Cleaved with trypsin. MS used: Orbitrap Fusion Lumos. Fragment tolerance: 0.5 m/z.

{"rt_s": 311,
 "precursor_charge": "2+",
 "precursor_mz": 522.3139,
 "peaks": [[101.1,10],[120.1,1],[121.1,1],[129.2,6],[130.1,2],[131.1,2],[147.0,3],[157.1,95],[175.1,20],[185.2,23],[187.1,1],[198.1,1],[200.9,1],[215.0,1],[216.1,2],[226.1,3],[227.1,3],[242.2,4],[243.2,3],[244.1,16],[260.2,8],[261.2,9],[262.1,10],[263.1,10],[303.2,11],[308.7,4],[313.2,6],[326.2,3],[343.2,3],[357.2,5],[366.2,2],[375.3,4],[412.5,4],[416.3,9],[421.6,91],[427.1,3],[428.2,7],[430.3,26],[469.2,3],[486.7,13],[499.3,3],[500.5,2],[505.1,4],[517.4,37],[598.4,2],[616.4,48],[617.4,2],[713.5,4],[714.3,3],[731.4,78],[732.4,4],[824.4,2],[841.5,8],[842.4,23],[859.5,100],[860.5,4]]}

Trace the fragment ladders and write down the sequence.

Precursor m/z = 522.3139, charge = 2+, neutral mass = 1042.613 Da.

Reading from the C-terminal end, the y series starts at water plus a proton (19.018):
y1 175.1: +156.1 = R
y2 303.2: +128.1 = K/Q
y3 416.3: +113.1 = L/I
y4 517.4: +101.1 = T
y5 616.4: +99.0 = V
y6 731.4: +115.0 = D
y7 859.5: +128.1 = K/Q
Last y ion to whole peptide (MH+): 184.1 = a gap that could be A + L/I, or P + S

From the N-terminus, the b series, with one proton (1.007) as its origin:
b2 185.2: +184.2 = a gap that could be A + L/I, or P + S
b3 313.2: +128.0 = K/Q
b4 428.2: +115.0 = D

So far the sequence reads (184.2 Da)(K/Q)DVTL(K/Q)R, with masses in place of the unread parts. Read L as L or I.

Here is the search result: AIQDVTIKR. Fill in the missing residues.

184.2 Da is AI, whose residues add up to 184.121.
The peptide's calculated mass is 1042.613 Da.

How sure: high
Explained peaks: 175.1 y1 | 303.2 y2 | 416.3 y3 | 517.4 y4 | 616.4 y5 | 308.7 y5++ | 731.4 y6 | 366.2 y6++ | 859.5 y7 | 430.3 y7++ | 486.7 y8++ | 185.2 b2 | 313.2 b3 | 428.2 b4 | 598.4 y5-H2O | 842.4 y7-NH3 | 157.1 a2 | 841.5 y7-H2O or a8 | 617.4 y5 iso1 | 732.4 y6 iso1 | 860.5 y7 iso1